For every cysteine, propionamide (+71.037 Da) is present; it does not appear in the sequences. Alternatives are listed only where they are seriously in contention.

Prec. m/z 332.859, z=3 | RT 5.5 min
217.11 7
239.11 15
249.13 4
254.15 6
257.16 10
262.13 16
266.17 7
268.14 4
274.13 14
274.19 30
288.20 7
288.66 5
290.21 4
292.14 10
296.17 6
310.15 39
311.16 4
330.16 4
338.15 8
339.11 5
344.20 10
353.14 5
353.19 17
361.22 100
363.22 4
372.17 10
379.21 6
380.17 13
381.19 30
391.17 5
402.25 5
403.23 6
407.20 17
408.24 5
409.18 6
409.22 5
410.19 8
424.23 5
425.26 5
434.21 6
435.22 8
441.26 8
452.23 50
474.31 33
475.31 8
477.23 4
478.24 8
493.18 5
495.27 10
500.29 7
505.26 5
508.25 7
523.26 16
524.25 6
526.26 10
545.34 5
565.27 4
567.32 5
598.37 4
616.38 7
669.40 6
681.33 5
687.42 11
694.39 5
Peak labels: y2 (274.19), y3 (361.22), y4 (474.31), y5 (545.34), y6 (616.38), y7 (687.42), b3 (310.15), b4 (381.19), b5 (452.23), b6 (523.26), b6++ (262.13), y2-NH3 (257.16), y3-NH3 (344.20), y6-H2O (598.37), y7-H2O (669.40), b3-H2O (292.14), b5-H2O (434.21), b6-H2O (505.26), b8-H2O++ (353.19), a6 (495.27), internal TH (239.11)
Proposed peptide: ATHAAALSVR - near certain
PTMs: none | Molecular formula: C42H73N15O13 | Backbone bonds with an ion: 6 of 9 | Organism: Homo sapiens | Neutral mass: 995.555 Da | Specificity: one end was not made by the enzyme

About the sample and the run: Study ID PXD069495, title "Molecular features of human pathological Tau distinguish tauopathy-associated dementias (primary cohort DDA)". In terms of species, the sample is from Homo sapiens. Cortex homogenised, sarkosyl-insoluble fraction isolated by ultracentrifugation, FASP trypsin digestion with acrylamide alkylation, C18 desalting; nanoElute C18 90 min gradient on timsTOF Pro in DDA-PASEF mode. Sample conditions: material: cerebral cortex; clinical group: Alzheimer disease; extract: sarkosyl-insoluble fraction. The proteins underwent trypsin digestion. Data were collected on timsTOF Pro.